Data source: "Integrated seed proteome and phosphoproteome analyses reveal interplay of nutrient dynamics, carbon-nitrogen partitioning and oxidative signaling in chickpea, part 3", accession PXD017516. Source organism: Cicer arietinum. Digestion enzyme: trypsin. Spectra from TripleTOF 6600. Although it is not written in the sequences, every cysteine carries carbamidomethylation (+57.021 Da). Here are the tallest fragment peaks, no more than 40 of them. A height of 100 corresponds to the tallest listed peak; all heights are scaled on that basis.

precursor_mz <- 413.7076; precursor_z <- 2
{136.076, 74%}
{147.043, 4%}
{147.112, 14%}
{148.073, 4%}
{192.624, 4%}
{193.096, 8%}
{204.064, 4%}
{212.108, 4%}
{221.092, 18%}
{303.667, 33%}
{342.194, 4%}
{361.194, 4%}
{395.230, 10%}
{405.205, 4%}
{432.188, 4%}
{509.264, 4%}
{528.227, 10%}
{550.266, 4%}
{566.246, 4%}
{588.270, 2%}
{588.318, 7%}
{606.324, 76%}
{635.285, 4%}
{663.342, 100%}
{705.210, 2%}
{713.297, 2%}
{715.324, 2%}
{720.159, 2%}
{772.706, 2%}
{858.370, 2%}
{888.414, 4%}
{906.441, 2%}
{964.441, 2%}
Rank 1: YGPNTFK
Est. probability: 0.99
Mods: none | Precursor mass error: -1.8 ppm | Bond coverage: 5 of 6 | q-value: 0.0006 | Taxon: Cicer arietinum
Ions assigned: 136.076 [imm Y]; 147.112 [y1+]; 193.096 [a2+]; 221.092 [b2+]; 303.667 [y5++]; 395.230 [y3+]; 432.188 [b4+]; 509.264 [y4+]; 588.318 [y5-H2O+]; 606.324 [y5+]; 663.342 [y6+]